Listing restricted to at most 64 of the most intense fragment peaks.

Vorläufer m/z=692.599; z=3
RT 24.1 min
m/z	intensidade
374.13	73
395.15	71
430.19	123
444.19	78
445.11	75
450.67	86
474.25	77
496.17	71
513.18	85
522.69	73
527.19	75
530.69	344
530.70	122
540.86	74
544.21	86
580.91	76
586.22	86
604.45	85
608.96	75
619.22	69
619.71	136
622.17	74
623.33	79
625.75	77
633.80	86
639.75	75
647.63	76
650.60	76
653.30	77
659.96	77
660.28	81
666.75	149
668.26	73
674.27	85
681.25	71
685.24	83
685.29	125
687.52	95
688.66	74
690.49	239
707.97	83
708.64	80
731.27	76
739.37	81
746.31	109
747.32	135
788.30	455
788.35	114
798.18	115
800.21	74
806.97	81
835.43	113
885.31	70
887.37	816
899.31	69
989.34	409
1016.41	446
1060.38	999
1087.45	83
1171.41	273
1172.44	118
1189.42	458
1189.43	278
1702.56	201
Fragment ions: 746.31 y5, 989.34 y6, 1060.38 y7, 530.69 y7(2+), 1189.42 y8, 788.30 b7, 887.37 b8, 444.19 b8(2+), 1016.41 b9, 1087.45 b10, 1702.56 b13, 1171.41 y8-18, 586.22 y8-18(2+), 899.31 b14-18(2+), 374.13 SGND internal
Sequences that fit:
1. NYHSGNDVEAY(+79.97)EY(+79.97)LNK - fairly high
Monoisotopic mass: 2074.7711 Da | Matched intensity: 51% | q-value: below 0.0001 | Source protein: NEDD8 ultimate buster 1 (NUB1, Q9Y5A7) | Position in protein: 350-365 | Taxon: Homo sapiens | Neutral mass: 2074.775 Da

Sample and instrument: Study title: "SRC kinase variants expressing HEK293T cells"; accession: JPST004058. The origin of the sample is Homo sapiens. The peptides come from proteins digested with trypsin.